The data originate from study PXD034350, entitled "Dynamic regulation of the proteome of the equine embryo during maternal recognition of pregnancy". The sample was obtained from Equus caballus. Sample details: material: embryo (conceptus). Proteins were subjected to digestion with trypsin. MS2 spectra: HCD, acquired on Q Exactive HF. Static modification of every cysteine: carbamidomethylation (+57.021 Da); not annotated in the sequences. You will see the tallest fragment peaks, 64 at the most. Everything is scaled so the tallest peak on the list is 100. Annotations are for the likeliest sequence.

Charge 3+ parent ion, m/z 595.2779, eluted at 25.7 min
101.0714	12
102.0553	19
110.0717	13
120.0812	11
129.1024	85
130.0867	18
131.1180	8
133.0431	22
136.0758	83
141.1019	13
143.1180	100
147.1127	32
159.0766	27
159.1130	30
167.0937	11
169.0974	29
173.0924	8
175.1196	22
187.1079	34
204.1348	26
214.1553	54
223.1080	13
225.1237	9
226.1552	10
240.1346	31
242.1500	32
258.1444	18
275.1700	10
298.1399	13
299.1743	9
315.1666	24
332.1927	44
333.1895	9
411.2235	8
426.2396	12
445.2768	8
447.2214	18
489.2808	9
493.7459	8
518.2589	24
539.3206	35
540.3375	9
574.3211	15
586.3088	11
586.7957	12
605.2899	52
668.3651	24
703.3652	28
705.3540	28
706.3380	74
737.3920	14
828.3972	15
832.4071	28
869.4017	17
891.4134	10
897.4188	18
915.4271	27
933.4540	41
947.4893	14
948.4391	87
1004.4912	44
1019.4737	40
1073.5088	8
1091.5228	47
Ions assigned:
* 147.1127 = y1 +K
* 275.1700 = y2 +Q
* 332.1927 = y3 +G
* 447.2214 = y4 +D
* 518.2589 = y5 +A
* 605.2899 = y6 +S
* 706.3380 = y7 +T
* 869.4017 = y8 +Y
* 226.1552 = b2 +KP
* 426.2396 = b4 +EA
* 539.3206 = b5 +I
* 668.3651 = b6 +E
* 828.3972 = b7 +C
* 915.4271 = b8 +S
* 129.1024 = y1-H2O
* 130.0867 = y1-NH3
* 258.1444 = y2-NH3
* 315.1666 = y3-NH3
* 169.0974 = b3-H2O++
* 897.4188 = b8-H2O
* 298.1399 = PEA internal
* 411.2235 = PEAI internal
* 101.0714 = imm(Q)
* 102.0553 = imm(E)
* 133.0431 = imm(C(cam))
* 136.0758 = imm(Y)
Putative peptide: KPEAIECSYTSADGQK
Confidence in the match: confident
Chemical formula: C74H118N20O29S
Calculated monoisotopic mass: 1782.8094 Da
Intensity explained: 45%
Order not shown by the fragments: K1-P2, E3-A4